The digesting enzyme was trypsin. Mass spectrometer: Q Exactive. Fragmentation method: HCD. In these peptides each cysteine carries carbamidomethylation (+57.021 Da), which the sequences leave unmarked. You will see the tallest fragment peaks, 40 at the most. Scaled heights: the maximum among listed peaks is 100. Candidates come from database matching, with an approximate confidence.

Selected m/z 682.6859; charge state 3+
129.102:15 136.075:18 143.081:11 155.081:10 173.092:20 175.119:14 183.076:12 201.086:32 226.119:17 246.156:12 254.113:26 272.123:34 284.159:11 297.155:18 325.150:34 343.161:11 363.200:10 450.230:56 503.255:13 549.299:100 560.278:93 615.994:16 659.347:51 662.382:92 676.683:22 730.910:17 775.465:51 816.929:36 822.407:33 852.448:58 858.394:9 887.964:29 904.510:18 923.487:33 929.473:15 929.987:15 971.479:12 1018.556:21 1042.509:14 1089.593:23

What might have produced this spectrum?
EAAAAGDKDKANELLVSTSR (confidence 99%)

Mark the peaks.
[(175.119, "y_1 +R"), (363.200, "y_3 +TS"), (450.230, "y_4 +S"), (549.299, "y_5 +V"), (662.382, "y_6 +L"), (775.465, "y_7 +L"), (904.510, "y_8 +E"), (1018.556, "y_9 +N"), (1089.593, "y_10 +A"), (730.910, "y_13^2 +KDK"), (816.929, "y_15^2 +GD"), (852.448, "y_16^2 +A"), (887.964, "y_17^2 +A"), (923.487, "y_18^2 +A"), (615.994, "y_18^3"), (201.086, "b_2 +EA"), (272.123, "b_3 +A"), (343.161, "b_4 +A"), (183.076, "b_2-H2O"), (254.113, "b_3-H2O"), (325.150, "b_4-H2O"), (173.092, "a_2"), (676.683, "parent-H2O^3"), (143.081, "int AA")]